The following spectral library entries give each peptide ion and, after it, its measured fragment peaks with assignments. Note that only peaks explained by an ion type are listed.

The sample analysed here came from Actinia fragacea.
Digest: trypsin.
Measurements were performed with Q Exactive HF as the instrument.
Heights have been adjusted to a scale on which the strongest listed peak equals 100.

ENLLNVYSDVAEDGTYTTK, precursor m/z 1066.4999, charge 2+
147.112 7 y1
186.123 10 internal-NV-CO
214.118 10 internal-NV
226.081 15 b2-H2O
228.133 13 internal-NL
244.092 70 b2
327.201 6 internal-LNV
329.181 6 a3
339.165 48 b3-H2O
341.217 16 internal-NLL
349.206 16 y3
357.175 88 b3
452.247 19 b4-H2O
470.258 16 b4
512.269 15 y4
566.289 14 b5-H2O
567.276 20 b5-NH3
584.301 11 b5
613.315 7 y5
665.357 19 b6-H2O
666.348 17 b6-NH3
670.338 41 y6
683.366 18 b6
785.360 25 y7
896.398 8 y8-H2O
914.404 19 y8
985.440 46 y9
1084.511 18 y10
1199.529 11 y11
1200.535 12 y11 isotope
1286.571 58 y12
1449.630 100 y13
1548.691 19 y14
1645.715 10 y15-NH3
1662.737 37 y15
1663.745 44 y15 isotope
1775.828 9 y16
ID confidence: firm, 99%

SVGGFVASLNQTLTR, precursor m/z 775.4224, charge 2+
101.071 5 Imm-Q
120.080 29 Imm-F
159.112 33 a2
175.118 16 y1
187.107 12 b2
201.123 5 internal-SL
226.118 4 b3-H2O
230.112 5 internal-QT
262.117 16 internal-GGF
276.166 7 y2
283.139 6 b4-H2O
301.150 7 b4
420.222 9 a5
430.206 17 b5-H2O
448.218 9 b5
490.296 6 y4
529.273 5 b6-H2O
732.397 23 y6
845.481 12 y7
932.511 53 y8
985.534 4 y9-H2O
986.522 5 y9-NH3
1003.549 100 y9
1102.616 33 y10
1249.692 9 y11
1363.729 21 y13
ID confidence: firm, 99%

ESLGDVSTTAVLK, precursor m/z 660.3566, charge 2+
102.055 22 a1
129.102 25 y1-H2O
130.086 16 y1-NH3
143.117 9 internal-LG-CO
147.112 40 y1
171.112 20 internal-LG
173.128 29 internal-SL-CO
187.107 15 internal-VS
189.086 40 a2
199.070 75 b2-H2O
201.122 19 internal-SL
217.081 58 b2
242.185 7 y2-H2O
258.143 9 internal-SLG
260.195 52 y2
272.123 10 internal-GDV
286.138 69 internal-LGD
312.154 63 b3-H2O
359.263 21 y3
361.169 18 internal-STTA
369.175 26 b4-H2O
430.299 15 y4
484.201 42 b5-H2O
531.347 16 y5
632.393 26 y6
719.425 100 y7
818.495 37 y8
933.521 20 y9
990.539 53 y10
1103.626 7 y11
ID confidence: firm, 99%

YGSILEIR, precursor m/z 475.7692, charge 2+
102.055 6 Imm-E
136.075 100 Imm-Y
145.060 3 internal-GS
158.092 4 y1-NH3
173.128 48 internal-SI-CO
175.118 21 y1
183.112 6 internal-SI-H2O
193.096 11 a2
201.123 23 internal-SI
215.138 6 internal-LE-CO
221.091 20 b2
240.133 4 internal-GSI-H2O
243.132 3 internal-LE
258.144 4 internal-GSI
271.175 4 y2-NH3
288.202 24 y2
290.112 7 b3-H2O
308.123 11 b3
417.243 11 y3
530.327 43 y4
643.411 17 y5
730.442 28 y6
769.451 8 y7-H2O
787.463 52 y7
ID confidence: firm, 99%

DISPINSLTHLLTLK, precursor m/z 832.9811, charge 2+
129.102 26 y1-H2O
130.086 10 y1-NH3
147.112 31 y1
157.097 14 internal-SP-CO
183.148 44 internal-PI-CO
185.091 20 internal-SP
197.127 15 internal-LT-H2O
201.122 100 a2
211.143 29 internal-PI
215.138 61 internal-LT
229.117 61 b2
260.195 19 y2
298.137 11 b3-H2O
316.149 19 b3
325.185 18 internal-PIN
361.242 28 y3
412.217 15 internal-SPIN
413.200 11 b4
570.337 21 y10^2+
587.408 15 y5
626.881 15 y11^2+
666.889 12 y12-NH3^2+
675.407 97 y12^2+
709.919 11 y13-H2O^2+
710.411 15 y13-NH3^2+
718.922 61 y13^2+
724.464 17 y6
825.514 45 y7
938.595 18 y8
1025.629 33 y9
1139.672 80 y10
1252.747 17 y11
1349.812 47 y12
1436.833 14 y13
ID confidence: firm, 99%

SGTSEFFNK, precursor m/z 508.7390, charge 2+
102.055 12 Imm-E
117.066 24 a2
120.081 45 Imm-F
129.102 100 y1-H2O
130.086 29 y1-NH3
131.081 9 internal-GT-CO
145.060 34 b2
147.112 57 y1
159.076 9 internal-GT
161.091 12 internal-TS-CO
171.076 14 internal-TS-H2O
189.086 19 internal-TS
199.071 14 internal-SE-H2O
217.081 19 internal-SE
228.097 13 b3-H2O
243.144 15 y2-H2O
244.128 16 y2-NH3
246.107 16 b3
261.155 52 y2
277.117 15 internal-EF
295.143 9 internal-FF
364.148 19 internal-SEF
408.222 37 y3
456.214 22 y8-H2O^2+
555.290 48 y4
666.323 9 y5-H2O
684.331 28 y5
771.362 56 y6
872.409 13 y7
929.431 9 y8
ID confidence: firm, 99%